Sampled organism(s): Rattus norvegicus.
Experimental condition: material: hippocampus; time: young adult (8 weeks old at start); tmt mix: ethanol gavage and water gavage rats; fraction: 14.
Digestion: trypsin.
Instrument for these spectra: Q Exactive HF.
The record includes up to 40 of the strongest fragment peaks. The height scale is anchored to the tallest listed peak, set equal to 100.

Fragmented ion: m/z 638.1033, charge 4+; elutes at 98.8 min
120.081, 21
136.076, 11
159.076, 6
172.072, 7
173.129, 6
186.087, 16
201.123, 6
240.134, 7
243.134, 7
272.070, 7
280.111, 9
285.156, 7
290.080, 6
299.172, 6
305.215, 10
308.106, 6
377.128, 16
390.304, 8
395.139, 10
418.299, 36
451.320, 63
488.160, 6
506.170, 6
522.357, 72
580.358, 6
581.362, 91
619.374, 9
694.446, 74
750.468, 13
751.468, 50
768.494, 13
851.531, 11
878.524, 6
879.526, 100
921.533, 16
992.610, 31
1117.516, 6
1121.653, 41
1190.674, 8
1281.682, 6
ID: [+304.2071]-IYLGQLEC[+57.0215]FSLGNLDAK[+304.2071] (99%)
Modifications: a TMTpro tag on the N-terminus, carbamidomethylation on C8 and a TMTpro tag on K17
Chemical formula: C103[13C]14H187N23[15N]4O33S
Theoretical neutral mass: 2548.3856 Da
Species: Rattus norvegicus
Fragment ions:
y1+ 451.320
y2+ 522.357
y4+ 750.468
y6+ 921.533
b1+ 418.299
b2+ 581.362
b3+ 694.446
b4+ 751.468
b5+ 879.526
b6+ 992.610
b7+ 1121.653
b8+ 1281.682
y3-H2O+ 619.374
a1+ 390.304
a5+ 851.531
int. GN 172.072
int. SL-CO 173.129
int. GQ 186.087
int. SL 201.123
int. LE 243.134
int. EC[+57.0215]-H2O 272.070
int. C[+57.0215]F-CO 280.111
int. LGN 285.156
int. EC[+57.0215] 290.080
int. LGQ 299.172
int. C[+57.0215]F 308.106
int. C[+57.0215]FS-H2O 377.128
int. C[+57.0215]FS 395.139
immonium F 120.081
immonium Y 136.076
tag ion 305.215